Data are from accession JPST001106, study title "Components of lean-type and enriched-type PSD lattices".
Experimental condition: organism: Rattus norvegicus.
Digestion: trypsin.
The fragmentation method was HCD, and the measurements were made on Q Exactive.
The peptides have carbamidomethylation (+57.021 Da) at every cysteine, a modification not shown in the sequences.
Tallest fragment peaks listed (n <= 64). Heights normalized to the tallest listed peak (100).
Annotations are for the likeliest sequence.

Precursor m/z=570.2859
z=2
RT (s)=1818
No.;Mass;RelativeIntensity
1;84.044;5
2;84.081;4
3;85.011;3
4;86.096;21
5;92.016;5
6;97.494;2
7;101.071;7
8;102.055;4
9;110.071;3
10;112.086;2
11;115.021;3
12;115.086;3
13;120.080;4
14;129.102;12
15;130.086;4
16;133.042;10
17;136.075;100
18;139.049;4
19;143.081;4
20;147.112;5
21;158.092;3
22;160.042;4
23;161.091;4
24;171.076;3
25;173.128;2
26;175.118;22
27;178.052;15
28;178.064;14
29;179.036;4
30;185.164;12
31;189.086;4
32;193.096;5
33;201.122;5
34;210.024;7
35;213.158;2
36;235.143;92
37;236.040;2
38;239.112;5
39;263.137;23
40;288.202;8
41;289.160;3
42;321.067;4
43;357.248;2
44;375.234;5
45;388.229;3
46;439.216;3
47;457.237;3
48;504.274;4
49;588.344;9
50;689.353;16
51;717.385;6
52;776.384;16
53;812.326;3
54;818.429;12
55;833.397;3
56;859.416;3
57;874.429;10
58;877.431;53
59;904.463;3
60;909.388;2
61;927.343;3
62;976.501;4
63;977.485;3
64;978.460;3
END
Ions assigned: 84.044 = E-H2O immonium | 86.096 = L/I immonium | 101.071 = Q immonium | 102.055 = E immonium | 112.086 = R-NH3 immonium | 136.075 = Y immonium | 158.092 = y_1-NH3 | 161.091 = int TS-CO | 171.076 = int TS-H2O | 173.128 = int VT-CO | 175.118 = y_1 | 189.086 = int TS | 201.122 = int VT | 235.143 = a_2 | 263.137 = b_2 | 288.202 = y_2 | 375.234 = y_3 | 439.216 = y_8(2+) | 504.274 = y_4 | 689.353 = y_6 | 776.384 = y_7 | 859.416 = y_8-H2O | 877.431 = y_8 | 976.501 = y_9
Sequence: YVTSGQESLR (99%)
Modifications: none
Matched intensity: 66%
Bonds covered: 8 of 9
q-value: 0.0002
Stretches of unproven order: G5-Q6